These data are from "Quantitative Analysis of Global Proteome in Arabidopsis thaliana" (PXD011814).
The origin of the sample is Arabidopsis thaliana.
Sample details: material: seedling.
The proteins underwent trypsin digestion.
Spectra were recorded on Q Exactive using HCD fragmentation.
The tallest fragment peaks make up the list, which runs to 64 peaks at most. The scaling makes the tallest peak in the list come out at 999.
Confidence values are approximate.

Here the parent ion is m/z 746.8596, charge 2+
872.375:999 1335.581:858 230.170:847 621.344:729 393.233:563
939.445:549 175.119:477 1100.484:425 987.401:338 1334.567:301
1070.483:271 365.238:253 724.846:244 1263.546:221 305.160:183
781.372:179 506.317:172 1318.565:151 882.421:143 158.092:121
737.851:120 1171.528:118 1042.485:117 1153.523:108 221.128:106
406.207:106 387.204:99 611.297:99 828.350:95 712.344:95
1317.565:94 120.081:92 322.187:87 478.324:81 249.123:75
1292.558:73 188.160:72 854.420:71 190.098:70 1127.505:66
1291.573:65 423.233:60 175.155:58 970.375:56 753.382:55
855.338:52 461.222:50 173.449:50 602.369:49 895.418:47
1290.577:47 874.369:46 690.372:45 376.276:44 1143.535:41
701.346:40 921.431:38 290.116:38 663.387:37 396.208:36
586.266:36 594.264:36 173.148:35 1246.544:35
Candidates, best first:
* (+229.16)-YIDC(+57.02)TGMTFR (99%)
Molecular formula: C62[13C]4H102N15[15N]O19S2
Calculated monoisotopic mass: 1491.7053 Da
Cleavages seen: 9 of 9
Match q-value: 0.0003
Neutral mass: 1491.705 Da
Identified fragments: y1 at 175.119 | y2 at 322.187 | y3 at 423.233 | y5 at 611.297 | y6 at 712.344 | y7 at 872.375 | y8 at 987.401 | y9 at 1100.484 | b1 at 393.233 | b2 at 506.317 | b3 at 621.344 | b4 at 781.372 | b5 at 882.421 | b6 at 939.445 | b7 at 1070.483 | b8 at 1171.528 | y1-17 at 158.092 | y2-17 at 305.160 | y3-17 at 406.207 | y5-17 at 594.264 | y8-17 at 970.375 | b6-18 at 921.431 | b8-18 at 1153.523 | a1 at 365.238 | a2 at 478.324 | a4 at 753.382 | a7 at 1042.485 | a8 at 1143.535 | prec-18^2 at 737.851 | internal TF-28 at 221.128 | internal TF at 249.123 | internal TGM at 290.116 | immonium F at 120.081 | intact tag at 230.170